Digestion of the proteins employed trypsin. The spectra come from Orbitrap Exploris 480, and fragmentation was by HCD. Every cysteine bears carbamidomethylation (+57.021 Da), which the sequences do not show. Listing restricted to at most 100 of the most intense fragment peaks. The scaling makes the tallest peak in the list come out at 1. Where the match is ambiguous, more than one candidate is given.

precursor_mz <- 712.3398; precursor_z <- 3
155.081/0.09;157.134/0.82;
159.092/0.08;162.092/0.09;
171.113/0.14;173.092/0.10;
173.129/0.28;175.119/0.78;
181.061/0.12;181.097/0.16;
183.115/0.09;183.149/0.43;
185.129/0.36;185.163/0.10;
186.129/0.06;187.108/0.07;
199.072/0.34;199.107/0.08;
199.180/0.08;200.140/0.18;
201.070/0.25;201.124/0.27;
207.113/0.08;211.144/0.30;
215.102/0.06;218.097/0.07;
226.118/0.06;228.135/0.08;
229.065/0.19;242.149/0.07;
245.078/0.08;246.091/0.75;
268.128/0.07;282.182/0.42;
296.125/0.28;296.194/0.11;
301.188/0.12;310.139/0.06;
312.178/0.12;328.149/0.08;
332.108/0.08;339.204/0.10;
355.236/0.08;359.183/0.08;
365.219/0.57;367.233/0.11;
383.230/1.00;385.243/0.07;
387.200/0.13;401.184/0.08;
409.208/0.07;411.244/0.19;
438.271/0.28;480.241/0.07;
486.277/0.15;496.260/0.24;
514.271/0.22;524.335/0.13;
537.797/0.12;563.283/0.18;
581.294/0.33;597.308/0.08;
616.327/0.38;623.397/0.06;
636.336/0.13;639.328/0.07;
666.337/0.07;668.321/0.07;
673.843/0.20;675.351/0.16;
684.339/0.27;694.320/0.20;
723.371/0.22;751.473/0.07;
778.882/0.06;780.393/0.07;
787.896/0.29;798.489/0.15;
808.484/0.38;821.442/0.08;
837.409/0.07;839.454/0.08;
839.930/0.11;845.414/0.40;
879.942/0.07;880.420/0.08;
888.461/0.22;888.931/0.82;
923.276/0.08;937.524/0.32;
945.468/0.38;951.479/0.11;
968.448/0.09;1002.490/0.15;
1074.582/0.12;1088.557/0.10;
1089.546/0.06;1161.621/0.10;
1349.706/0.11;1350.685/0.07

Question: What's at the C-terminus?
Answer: Arginine, symbol R.

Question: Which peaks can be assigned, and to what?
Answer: 175.12 = y_1+; 218.10 = a_2+; 229.07 = b_2-NH3+; 246.09 = b_2+; 332.11 = SDE internal; 387.20 = y_3+; 597.31 = y_5-NH3+; 616.33 = y_10++; 673.84 = y_11++; 723.37 = y_12++; 787.90 = y_13++; 845.41 = y_14++; 880.42 = y_15-NH3++; 888.93 = y_15++; 945.47 = y_16++; 1002.49 = y_17++

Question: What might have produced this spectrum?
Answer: {"MNLSDEVDLEEFVARPDR": "secure"}